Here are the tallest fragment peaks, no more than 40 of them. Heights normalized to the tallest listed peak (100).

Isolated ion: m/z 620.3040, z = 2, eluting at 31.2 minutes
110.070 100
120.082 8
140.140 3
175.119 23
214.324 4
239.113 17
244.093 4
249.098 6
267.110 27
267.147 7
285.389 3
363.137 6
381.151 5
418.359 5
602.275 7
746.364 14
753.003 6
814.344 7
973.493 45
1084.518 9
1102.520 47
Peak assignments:
y1	175.119
y6	746.364
y8	973.493
y9	1102.520
b2	267.110
b3	381.151
y9-H2O	1084.518
b2-H2O	249.098
b3-H2O	363.137
a2	239.113
internal-EN	244.093
imm. H	110.070
What it could be:
1. HENIIEEAER - 99%
Error: +3.5 ppm
Share of listed intensity explained: 86%
Bonds covered: 5 of 9
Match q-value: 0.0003
From protein: Methyl-accepting chemotaxis protein (TPE_1170, S5ZU28)
Neutral mass: 1238.593 Da
Stretches of unproven order: I5-E9

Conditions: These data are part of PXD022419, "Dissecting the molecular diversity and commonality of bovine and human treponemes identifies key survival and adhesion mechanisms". The sample: organism: Treponema pedis; material: cell pellet. Digestion protease: trypsin. Measured on Q Exactive.